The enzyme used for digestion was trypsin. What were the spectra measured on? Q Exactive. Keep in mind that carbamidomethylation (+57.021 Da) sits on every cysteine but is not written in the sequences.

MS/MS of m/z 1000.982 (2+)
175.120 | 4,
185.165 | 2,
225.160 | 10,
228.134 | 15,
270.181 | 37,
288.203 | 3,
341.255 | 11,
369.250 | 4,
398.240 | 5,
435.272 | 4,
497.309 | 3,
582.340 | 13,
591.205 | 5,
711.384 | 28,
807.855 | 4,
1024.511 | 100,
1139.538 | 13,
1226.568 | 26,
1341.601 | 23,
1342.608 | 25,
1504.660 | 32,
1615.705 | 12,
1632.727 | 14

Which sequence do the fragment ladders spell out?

Precursor: m/z 1000.982; charge: 2+; neutral mass: 1999.949 Da.

The y ions, taken from the C-terminus, build up from water plus a proton (19.018):
y1 175.120: +156.102 = R
y2 288.203: +113.083 = L/I
y3 435.272: +147.069 = F
y4 582.340: +147.068 = F
y5 711.384: +129.044 = E
y? 1024.511: +313.127 = a stretch of undetermined residues
y? 1139.538: +115.027 = D
y? 1226.568: +87.030 = S
y? 1341.601: +115.033 = maybe D
y? 1504.660: +163.059 = Y
y? 1632.727: +128.067 = Q
Last y ion to whole peptide (MH+): 368.23 = a stretch of undetermined residues

b ions in order from the N-terminus, measured from a proton (1.007):
b? 270.181: +269.174 = possibly L/I + R
b? 369.250: +99.069 = V
b? 497.309: +128.059 = Q

That gives {269.174}VQY{115.033}SD{313.127}EFFLR; these steps do not settle the rest. Mass does not tell L from I, so L stands for either.

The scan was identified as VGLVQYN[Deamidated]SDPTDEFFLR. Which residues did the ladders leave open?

VGL accounts for the 269.174 gap (calc. 269.174).
N[Deamidated] accounts for the 115.033 gap (calc. 115.027).
PTD accounts for the 313.127 gap (calc. 313.127).
Total: 1999.953 Da calculated, 1999.949 Da from the precursor.

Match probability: 99%
Assigned peaks:
* 175.120 = y1
* 228.134 = VQ internal
* 270.181 = b3
* 288.203 = y2
* 341.255 = a4
* 369.250 = b4
* 398.240 = GLVQ internal
* 435.272 = y3
* 497.309 = b5
* 582.340 = y4
* 711.384 = y5
* 807.855 = y13-H2O++
* 1024.511 = y8
* 1139.538 = y9
* 1226.568 = y10
* 1341.601 = y11
* 1342.608 = y11 isotope
* 1504.660 = y12
* 1615.705 = y13-NH3
* 1632.727 = y13